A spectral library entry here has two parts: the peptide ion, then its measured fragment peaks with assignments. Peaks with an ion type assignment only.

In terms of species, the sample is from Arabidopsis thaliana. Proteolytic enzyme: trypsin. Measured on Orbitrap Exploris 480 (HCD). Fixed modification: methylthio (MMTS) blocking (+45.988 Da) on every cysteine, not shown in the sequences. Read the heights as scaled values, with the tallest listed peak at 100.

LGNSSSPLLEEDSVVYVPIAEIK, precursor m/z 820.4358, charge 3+
  129.10/5 "y1-H2O"
  136.08/31 "imm. Y"
  147.11/5 "y1"
  183.15/9 "int. PL-CO"
  203.07/4 "int. DS"
  211.14/10 "int. PL"
  235.14/14 "int. VY-CO"
  243.13/4 "int. LE"
  260.20/8 "y2"
  263.14/17 "int. VY"
  282.18/6 "int. PIA"
  335.71/11 "y6++"
  356.11/4 "int. EED-H2O"
  362.21/4 "int. VVY"
  371.23/4 "y3-H2O"
  372.19/4 "b4"
  374.12/4 "int. EED"
  389.24/6 "y3"
  411.23/26 "int. PIAE"
  453.27/5 "int. PLLE"
  460.28/12 "y4"
  524.31/11 "int. PIAEI"
  528.24/5 "b6-H2O"
  529.23/4 "b6-NH3"
  546.25/5 "b6"
  670.42/100 "y6"
  697.34/10 "int. PLLEED"
  738.38/5 "b8-H2O"
  739.36/6 "b8-NH3"
  756.39/11 "b8"
  769.48/30 "y7"
  851.47/5 "b9-H2O"
  852.45/5 "y15++"
  869.48/11 "b9"
  932.55/59 "y8"
  980.51/4 "b10-H2O"
  998.52/9 "b10"
  1031.62/50 "y9"
  1130.68/5 "y10"
  1242.59/4 "b12"
  1311.61/20 "b13-H2O"
  1329.62/9 "b13"
  1410.68/6 "b14-H2O"
  1428.69/6 "b14"
Match confidence: 99%

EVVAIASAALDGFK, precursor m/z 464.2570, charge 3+
  120.08/19 "imm. F"
  129.10/20 "y1-H2O"
  130.09/12 "y1-NH3"
  131.08/32 "int. AS-CO"
  141.07/7 "int. AS-H2O"
  143.08/7 "int. AA"
  143.12/9 "int. VA-CO"
  147.11/32 "y1"
  157.13/49 "int. AI-CO"
  159.08/22 "int. AS"
  171.11/15 "int. VA"
  185.13/31 "int. AI"
  201.12/41 "a2"
  211.11/12 "b2-H2O"
  212.10/9 "int. ASA-H2O"
  229.12/29 "b2"
  230.11/10 "int. ASA"
  256.17/7 "int. AIA"
  284.20/10 "int. VAI"
  286.14/8 "int. LDG"
  290.16/4 "y5++"
  294.18/16 "y2"
  300.16/9 "int. ALD"
  301.15/5 "int. ASAA"
  310.18/50 "b3-H2O"
  328.19/30 "b3"
  351.20/71 "y3"
  355.23/4 "int. VAIA"
  357.18/5 "int. ALDG"
  371.23/5 "a4"
  381.21/47 "b4-H2O"
  399.23/47 "b4"
  431.23/5 "y9-H2O++"
  466.23/65 "y4"
  484.32/6 "a5"
  494.30/18 "b5-H2O"
  512.31/18 "b5"
  565.34/7 "b6-H2O"
  579.32/75 "y5"
  583.35/8 "b6"
  650.35/100 "y6"
  721.39/45 "y7"
  790.41/7 "y8-H2O"
  808.42/51 "y8"
  861.45/20 "y9-H2O"
  879.46/36 "y9"
Match confidence: 99%

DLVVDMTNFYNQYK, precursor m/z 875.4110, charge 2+
  120.08/13 "imm. F"
  129.10/9 "y1-H2O"
  130.09/6 "y1-NH3"
  136.08/11 "imm. Y"
  147.11/6 "y1"
  171.15/13 "int. VV-CO"
  199.14/6 "int. VV"
  201.12/57 "a2"
  229.12/100 "b2"
  243.11/5 "int. NQ"
  292.13/4 "int. QY"
  310.18/12 "y2"
  314.17/9 "int. VVD"
  328.19/51 "b3"
  406.17/6 "int. YNQ"
  420.23/4 "y3-H2O"
  421.21/5 "y3-NH3"
  438.24/7 "y3"
  535.25/6 "y4-NH3"
  552.28/19 "y4"
  715.34/13 "y5"
  862.41/13 "y6"
  976.45/11 "y7"
  1077.50/18 "y8"
  1208.55/14 "y9"
  1323.57/42 "y10"
  1422.64/27 "y11"
Match confidence: 99%

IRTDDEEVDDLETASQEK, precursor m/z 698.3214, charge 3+
  129.10/4 "y1-H2O"
  130.09/3 "y1-NH3"
  147.11/4 "y1"
  201.12/9 "int. EV-CO"
  215.10/6 "int. VD"
  215.14/3 "int. LE-CO"
  216.10/4 "int. SQ"
  229.12/4 "int. EV"
  231.06/6 "int. DD"
  243.13/5 "int. LE"
  253.17/4 "b2-NH3"
  258.11/2 "int. QE"
  258.15/6 "y2-H2O"
  270.19/3 "b2"
  276.16/8 "y2"
  330.13/8 "int. VDD"
  344.15/4 "int. EVD"
  345.14/3 "int. SQE"
  365.67/3 "b6++"
  386.20/5 "y3-H2O"
  387.19/5 "y3-NH3"
  388.19/2 "int. TASQ"
  404.21/5 "y3"
  421.19/2 "b7-H2O++"
  430.19/8 "b7++"
  473.24/2 "y4-H2O"
  479.73/3 "b8++"
  486.27/5 "b4"
  491.25/29 "y4"
  537.24/3 "b9++"
  544.27/2 "y5-H2O"
  562.28/22 "y5"
  594.76/5 "b10++"
  601.30/17 "b5"
  645.33/3 "y6-H2O"
  663.33/55 "y6"
  702.34/2 "a6"
  730.34/30 "b6"
  774.36/16 "y7-H2O"
  792.38/53 "y7"
  831.39/12 "a7"
  841.37/3 "b7-H2O"
  859.38/100 "b7"
  887.45/3 "y8-H2O"
  905.46/11 "y8"
  930.45/6 "a8"
  958.45/15 "b8"
  1002.48/3 "y9-H2O"
  1020.49/11 "y9"
  1073.48/14 "b9"
  1117.50/6 "y10-H2O"
  1135.51/20 "y10"
  1170.49/5 "b10-H2O"
  1188.50/72 "b10"
  1234.58/2 "y11"
  1301.59/7 "b11"
  1430.63/3 "b12"
Match confidence: 99%

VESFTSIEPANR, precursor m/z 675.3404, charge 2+
  120.08/21 "imm. F"
  175.12/18 "y1"
  199.07/5 "int. ES-H2O"
  201.12/60 "a2"
  207.11/20 "int. SF-CO"
  217.08/6 "int. ES"
  229.12/63 "b2"
  235.11/13 "int. SF"
  249.12/5 "int. FT"
  272.14/4 "y2-NH3"
  283.14/4 "int. PAN"
  298.14/22 "b3-H2O"
  316.15/27 "b3"
  318.15/11 "int. SFT-H2O"
  336.16/7 "int. SFT"
  435.23/8 "y8-H2O++"
  440.23/16 "y4-NH3"
  445.21/6 "b4-H2O"
  457.25/92 "y4"
  552.28/7 "y10-H2O++"
  568.28/8 "y5-H2O"
  586.30/51 "y5"
  699.38/42 "y6"
  786.41/91 "y7"
  869.45/5 "y8-H2O"
  887.46/100 "y8"
  1034.53/29 "y9"
  1121.56/83 "y10"
  1232.59/5 "y11-H2O"
  1250.61/10 "y11"
Match confidence: 99%